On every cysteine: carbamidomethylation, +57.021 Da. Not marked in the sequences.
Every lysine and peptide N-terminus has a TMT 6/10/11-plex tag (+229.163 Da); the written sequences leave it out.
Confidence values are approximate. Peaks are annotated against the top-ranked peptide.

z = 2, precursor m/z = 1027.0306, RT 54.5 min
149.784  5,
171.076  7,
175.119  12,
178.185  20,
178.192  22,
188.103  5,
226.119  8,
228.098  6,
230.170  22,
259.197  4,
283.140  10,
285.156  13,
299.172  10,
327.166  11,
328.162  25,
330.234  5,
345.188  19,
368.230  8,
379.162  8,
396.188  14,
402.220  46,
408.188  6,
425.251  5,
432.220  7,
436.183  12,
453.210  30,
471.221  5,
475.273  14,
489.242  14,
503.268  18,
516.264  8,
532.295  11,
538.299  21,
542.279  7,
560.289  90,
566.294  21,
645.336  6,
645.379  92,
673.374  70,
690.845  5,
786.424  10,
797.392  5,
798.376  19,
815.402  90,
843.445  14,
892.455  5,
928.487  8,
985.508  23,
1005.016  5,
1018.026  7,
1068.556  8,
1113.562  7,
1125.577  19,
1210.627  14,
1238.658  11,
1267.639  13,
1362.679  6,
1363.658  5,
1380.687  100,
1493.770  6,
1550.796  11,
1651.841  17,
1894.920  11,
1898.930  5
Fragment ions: y1 at 175.119, y3 at 345.188, y4 at 432.220, y5 at 489.242, y7 at 645.336, y9 at 815.402, y10 at 928.487, y11 at 985.508, y12 at 1113.562, y13 at 1210.627, y14 at 1267.639, y15 at 1380.687, y15++ at 690.845, y16 at 1493.770, y17 at 1550.796, y18 at 1651.841, b2 at 402.220, b3 at 503.268, b4 at 560.289, b5 at 673.374, b6 at 786.424, b7 at 843.445, b9 at 1068.556, b10 at 1125.577, b11 at 1238.658, y3-NH3 at 328.162, y9-H2O at 797.392, y9-NH3 at 798.376, y15-H2O at 1362.679, y15-NH3 at 1363.658, b4-H2O at 542.279, a1 at 259.197, a3 at 475.273, a4 at 532.295, a5 at 645.379, prec-H2O++ at 1018.026, internal-P(ox)G at 171.076, internal-PQ at 226.119, internal-P(ox)GG at 228.098, internal-GPQ at 283.140, internal-QGI at 299.172, internal-P(ox)GGV at 327.166, internal-P(ox)GPQ at 396.188, internal-P(ox)GPQG at 453.210, internal-P(ox)GGVGS at 471.221, internal-P(ox)GPQGI at 566.294, intact tag at 230.170
Ranking: {"GDTGLP(ox)GPQGIP(ox)GGVGSP(ox)GR": "75%"}

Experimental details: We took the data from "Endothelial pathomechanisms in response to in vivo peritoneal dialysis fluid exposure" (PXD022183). Taxon: Homo sapiens. Cleavage enzyme: trypsin. Spectra from Q Exactive, fragmentation method HCD.